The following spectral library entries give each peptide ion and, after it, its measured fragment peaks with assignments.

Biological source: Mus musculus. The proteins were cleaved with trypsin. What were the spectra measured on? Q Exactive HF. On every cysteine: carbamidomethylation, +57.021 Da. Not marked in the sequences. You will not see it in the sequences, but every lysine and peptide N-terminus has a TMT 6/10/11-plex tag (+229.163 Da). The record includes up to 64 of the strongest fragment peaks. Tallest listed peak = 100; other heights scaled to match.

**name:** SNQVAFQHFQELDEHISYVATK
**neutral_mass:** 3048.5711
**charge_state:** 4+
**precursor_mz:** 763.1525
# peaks
* 101.072,5 Imm-Q
* 102.056,4 Imm-E
* 110.072,100 Imm-H
* 120.081,25 Imm-F
* 136.076,9 Imm-Y
* 175.119,8
* 176.160,4
* 188.160,4
* 193.097,4
* 221.103,6
* 230.170,57 whole tag
* 249.098,7 internal EH-H2O
* 267.109,7 internal EH
* 276.134,5 internal FQ
* 285.135,4 internal HF
* 329.689,4
* 370.729,5
* 376.276,38 y1
* 377.238,5
* 413.192,4 internal FQH
* 431.246,4 b2
* 447.313,5
* 448.273,3
* 477.324,21 y2
* 489.359,5
* 497.329,6
* 548.361,29 y3
* 559.304,20 b3
* 571.301,12 b8++
* 590.407,6
* 598.379,4
* 602.372,4
* 626.371,10
* 628.379,11
* 630.376,4 a4
* 644.838,7 b9++
* 647.429,14 y4
* 657.371,4
* 658.373,17 b4
* 692.371,11
* 697.411,7
* 699.416,8
* 708.867,11 b10++
* 712.952,21
* 720.378,5
* 721.381,7
* 729.411,26 b5
* 773.383,11 b11++
* 804.541,3
* 805.545,5
* 810.495,8 y5
* 876.479,16 b6
* 878.932,5 b13-NH3++
* 887.443,15 b13++
* 893.510,4
* 897.526,23 y6
* 899.391,5
* 951.965,8 b14++
* 1004.535,25 b7
* 1010.609,4 y7
* 1141.598,4 b8
* 1267.765,3
* 1366.786,4
* 1367.788,10
//
Certainty: 99%